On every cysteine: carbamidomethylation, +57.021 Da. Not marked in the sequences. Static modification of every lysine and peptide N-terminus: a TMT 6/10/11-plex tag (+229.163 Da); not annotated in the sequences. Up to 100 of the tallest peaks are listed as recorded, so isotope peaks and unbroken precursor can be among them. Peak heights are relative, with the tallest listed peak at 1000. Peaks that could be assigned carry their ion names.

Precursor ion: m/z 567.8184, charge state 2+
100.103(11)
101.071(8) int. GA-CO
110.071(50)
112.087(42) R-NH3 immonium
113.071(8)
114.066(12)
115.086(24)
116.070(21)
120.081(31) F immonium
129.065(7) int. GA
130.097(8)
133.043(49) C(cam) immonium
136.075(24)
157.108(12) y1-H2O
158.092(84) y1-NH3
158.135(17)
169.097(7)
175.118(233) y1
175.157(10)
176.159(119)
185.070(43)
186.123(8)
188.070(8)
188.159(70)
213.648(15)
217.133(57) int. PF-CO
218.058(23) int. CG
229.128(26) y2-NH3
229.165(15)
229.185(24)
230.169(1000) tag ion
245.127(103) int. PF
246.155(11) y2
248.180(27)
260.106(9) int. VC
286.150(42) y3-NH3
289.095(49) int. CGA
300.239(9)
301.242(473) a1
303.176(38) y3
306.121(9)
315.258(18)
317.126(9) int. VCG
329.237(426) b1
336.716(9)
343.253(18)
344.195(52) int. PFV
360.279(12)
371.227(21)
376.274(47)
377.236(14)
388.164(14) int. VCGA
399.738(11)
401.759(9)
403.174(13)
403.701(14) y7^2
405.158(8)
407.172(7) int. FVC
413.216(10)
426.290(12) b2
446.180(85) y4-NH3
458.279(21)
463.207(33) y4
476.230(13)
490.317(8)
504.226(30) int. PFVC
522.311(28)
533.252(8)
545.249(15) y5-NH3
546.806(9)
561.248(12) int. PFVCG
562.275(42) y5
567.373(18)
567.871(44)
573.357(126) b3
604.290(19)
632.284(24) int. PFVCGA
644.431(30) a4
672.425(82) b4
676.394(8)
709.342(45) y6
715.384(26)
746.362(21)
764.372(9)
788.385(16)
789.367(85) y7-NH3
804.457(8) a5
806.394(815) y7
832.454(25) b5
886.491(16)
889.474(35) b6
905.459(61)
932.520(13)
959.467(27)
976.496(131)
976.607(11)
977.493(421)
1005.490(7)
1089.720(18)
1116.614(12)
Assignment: VPFVCGAR
Certainty: 99%
PTMs: only the fixed ones | Calculated monoisotopic mass: 1133.6218 Da | Protein: pyridoxal 5'-phosphate synthase (glutamine hydrolyzing) (NEMVEDRAFT_v1g194582, A7SXL5) | Precursor neutral mass: 1133.622 Da

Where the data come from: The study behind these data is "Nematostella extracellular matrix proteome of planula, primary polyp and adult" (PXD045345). Organism: Nematostella vectensis. Conditions of this sample: material: decellularized mesoglea (extracellular matrix). Enzyme: trypsin. Data were collected on Q Exactive.